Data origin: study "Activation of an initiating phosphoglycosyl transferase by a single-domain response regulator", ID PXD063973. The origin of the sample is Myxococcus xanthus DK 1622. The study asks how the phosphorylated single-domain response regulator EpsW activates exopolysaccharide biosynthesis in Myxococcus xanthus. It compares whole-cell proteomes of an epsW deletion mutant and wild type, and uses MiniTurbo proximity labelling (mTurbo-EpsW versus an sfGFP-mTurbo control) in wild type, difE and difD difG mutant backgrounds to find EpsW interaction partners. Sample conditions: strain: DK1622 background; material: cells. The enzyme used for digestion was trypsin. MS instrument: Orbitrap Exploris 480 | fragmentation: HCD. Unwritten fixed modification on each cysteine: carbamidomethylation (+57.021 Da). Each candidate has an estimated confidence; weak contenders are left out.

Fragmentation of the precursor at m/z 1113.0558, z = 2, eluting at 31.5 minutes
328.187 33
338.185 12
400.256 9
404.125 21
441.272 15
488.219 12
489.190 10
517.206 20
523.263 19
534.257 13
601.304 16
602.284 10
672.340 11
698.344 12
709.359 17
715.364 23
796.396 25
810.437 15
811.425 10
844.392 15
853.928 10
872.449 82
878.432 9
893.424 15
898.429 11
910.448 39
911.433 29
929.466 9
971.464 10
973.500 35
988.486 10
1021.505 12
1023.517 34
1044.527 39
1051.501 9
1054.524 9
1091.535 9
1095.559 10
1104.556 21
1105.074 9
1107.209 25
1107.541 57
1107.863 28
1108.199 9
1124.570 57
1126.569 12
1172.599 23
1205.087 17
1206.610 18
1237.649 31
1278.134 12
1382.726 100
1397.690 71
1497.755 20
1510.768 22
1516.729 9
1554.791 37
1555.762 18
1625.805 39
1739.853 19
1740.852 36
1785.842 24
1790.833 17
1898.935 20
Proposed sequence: LLTSANDICLTLNSSVNAYR [about even, 45%]; alternatively ILTSANDICLTLNSSVNAYR [about even, 45%]
Matched peaks for the first candidate:
338.185 → y2
523.263 → y4
698.344 → b7-NH3
709.359 → y6
715.364 → b7
796.396 → y7
810.437 → b8-H2O
811.425 → b8-NH3
893.424 → y8-NH3
910.448 → y8
971.464 → b9-NH3
988.486 → b9
1023.517 → y9
1104.556 → precursor-NH3^2
1107.541 → y10-NH3
1124.570 → y10
1237.649 → y11
1397.690 → y12
1510.768 → y13
1625.805 → y14
1739.853 → y15
1740.852 → y15 iso1